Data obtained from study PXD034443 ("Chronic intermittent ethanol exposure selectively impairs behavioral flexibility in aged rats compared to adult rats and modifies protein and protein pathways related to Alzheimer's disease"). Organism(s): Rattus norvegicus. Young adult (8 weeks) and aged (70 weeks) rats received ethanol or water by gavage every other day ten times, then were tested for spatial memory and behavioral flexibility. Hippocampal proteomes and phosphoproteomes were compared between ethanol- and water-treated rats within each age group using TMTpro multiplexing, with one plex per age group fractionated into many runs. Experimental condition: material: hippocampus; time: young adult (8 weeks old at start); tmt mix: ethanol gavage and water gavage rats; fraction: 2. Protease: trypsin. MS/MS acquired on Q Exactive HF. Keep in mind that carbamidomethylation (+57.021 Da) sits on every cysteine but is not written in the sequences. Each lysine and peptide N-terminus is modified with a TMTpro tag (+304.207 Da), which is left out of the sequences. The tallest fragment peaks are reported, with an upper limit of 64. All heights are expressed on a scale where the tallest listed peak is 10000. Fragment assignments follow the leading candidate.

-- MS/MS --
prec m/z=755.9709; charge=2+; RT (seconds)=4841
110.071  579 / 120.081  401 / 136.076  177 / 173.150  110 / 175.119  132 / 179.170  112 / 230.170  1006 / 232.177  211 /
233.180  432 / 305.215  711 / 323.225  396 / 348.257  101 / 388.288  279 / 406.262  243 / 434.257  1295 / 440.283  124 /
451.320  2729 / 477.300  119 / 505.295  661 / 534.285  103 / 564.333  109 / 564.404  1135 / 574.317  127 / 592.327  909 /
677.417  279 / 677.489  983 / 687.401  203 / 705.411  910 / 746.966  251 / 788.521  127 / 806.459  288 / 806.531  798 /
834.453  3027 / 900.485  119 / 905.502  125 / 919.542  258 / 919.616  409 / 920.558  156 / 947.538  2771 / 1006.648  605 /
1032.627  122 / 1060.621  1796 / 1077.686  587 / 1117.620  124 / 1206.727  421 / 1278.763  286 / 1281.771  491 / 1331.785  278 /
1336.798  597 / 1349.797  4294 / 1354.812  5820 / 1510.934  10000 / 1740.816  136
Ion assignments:
451.320,y1 +K
564.404,y2 +I
677.489,y3 +L
806.531,y4 +E
919.616,y5 +L
1006.648,y6 +S
1077.686,y7 +A
434.257,b1 +E
505.295,b2 +A
592.327,b3 +S
705.411,b4 +L
834.453,b5 +E
947.538,b6 +L
1060.621,b7 +I
788.521,y4-H2O
574.317,b3-H2O
687.401,b4-H2O
406.262,a1
477.300,a2
564.333,a3
677.417,a4
806.459,a5
919.542,a6
1032.627,a7
746.966,precursor-H2O^2
1510.934,precursor
305.215,whole tag
ID: EASLELIK
Estimated confidence: 0.99
Chemical formula: C56[13C]14H121N11[15N]4O20 | Calculated mass: 1509.9263 Da | Mass error: +0.6 ppm | Bonds covered: 7 of 7 | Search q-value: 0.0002 | Observed mass: 1509.927 Da